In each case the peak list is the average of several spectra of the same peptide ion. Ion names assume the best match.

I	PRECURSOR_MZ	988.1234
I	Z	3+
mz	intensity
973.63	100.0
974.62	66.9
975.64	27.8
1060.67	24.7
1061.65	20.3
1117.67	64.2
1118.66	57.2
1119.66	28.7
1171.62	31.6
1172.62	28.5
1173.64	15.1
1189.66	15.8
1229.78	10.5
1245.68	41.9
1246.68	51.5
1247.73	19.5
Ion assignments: 973.63 [y(9)], 974.62 [y(9) M+1], 1117.67 [y(11)], 1118.66 [y(11) M+1], 1245.68 [y(13)], 1171.62 [b(10)], 1172.62 [b(10) M+1], 1060.67 [y(10)], 1061.65 [y(10) M+1]
Sequences that fit:
#1 MVALFDHEEVGSDSAQ(deam)GAGSPAMLDALSR - 0.60

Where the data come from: The origin of the sample is Zea mays. Fragmentation | HCD. Fragment m/z values are accurate only to about 0.5.